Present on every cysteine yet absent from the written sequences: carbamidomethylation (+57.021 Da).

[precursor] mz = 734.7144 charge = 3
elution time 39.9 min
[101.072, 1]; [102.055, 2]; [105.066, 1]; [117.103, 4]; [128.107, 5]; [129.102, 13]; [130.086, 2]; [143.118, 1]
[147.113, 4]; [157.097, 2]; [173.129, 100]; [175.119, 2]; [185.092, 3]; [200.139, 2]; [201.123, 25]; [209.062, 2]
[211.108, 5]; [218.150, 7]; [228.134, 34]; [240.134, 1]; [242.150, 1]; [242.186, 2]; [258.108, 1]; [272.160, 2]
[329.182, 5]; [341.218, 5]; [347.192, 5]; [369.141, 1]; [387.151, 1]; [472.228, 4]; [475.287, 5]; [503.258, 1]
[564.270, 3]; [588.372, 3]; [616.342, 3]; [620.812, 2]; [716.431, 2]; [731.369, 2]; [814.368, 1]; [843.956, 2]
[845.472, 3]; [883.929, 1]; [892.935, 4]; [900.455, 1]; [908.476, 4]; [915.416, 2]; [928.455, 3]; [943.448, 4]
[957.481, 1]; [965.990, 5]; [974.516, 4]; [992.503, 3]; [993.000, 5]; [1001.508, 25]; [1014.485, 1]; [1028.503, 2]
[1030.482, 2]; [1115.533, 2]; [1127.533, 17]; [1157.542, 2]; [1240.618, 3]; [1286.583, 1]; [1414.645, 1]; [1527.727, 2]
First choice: SIADEERVNTLEEQLKEAK (probable, 90%); else SIADDERINTLEEQLKEAK (outside chance, 5%)
Another sequence also explains some of the peaks.
Modifications: none | Formula: C92H156N26O36 | Error: +1.7 ppm | Share of listed intensity explained: 66% | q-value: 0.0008 | Precursor neutral mass: 2201.121 Da
Peak identities, assuming the first: 101.07 is immonium Q, 102.06 is immonium E, 129.10 is y(1)-H2O, 130.09 is y(1)-NH3, 147.11 is y(1), 173.13 is a(2), 200.14 is y(2)-H2O, 201.12 is b(2), 218.15 is y(2), 242.15 is int(QL), 242.19 is int(LK), 258.11 is int(EQ), 272.16 is b(3), 329.18 is y(3)-H2O, 347.19 is y(3), 369.14 is int(EEQ-H2O), 387.15 is int(EEQ), 475.29 is y(4), 588.37 is y(5), 716.43 is y(6), 843.96 is y(14) 2+, 845.47 is y(7), 908.48 is y(15) 2+, 957.48 is y(8)-NH3, 965.99 is y(16) 2+, 974.52 is y(8), 992.50 is y(17)-H2O 2+, 993.00 is b(17) 2+, 1001.51 is y(17) 2+, 1014.49 is b(9), 1115.53 is b(10)
Looks chimeric with: VQLPSPDDIAQER (2+, m/z 734.38): 175.12 is y(1), 228.13 is b(2), 341.22 is b(3), 503.26 is y(4), 616.34 is y(5), 731.37 is y(6), 943.45 is y(8), 1030.48 is y(9), 1127.53 is y(10), 1240.62 is y(11)

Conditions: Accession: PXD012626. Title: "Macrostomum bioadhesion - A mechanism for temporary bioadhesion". The specimen is from Macrostomum lignano. Experimental condition: strain: DV1. The peptides come from proteins digested with trypsin. Recorded with HCD fragmentation (instrument: Q Exactive).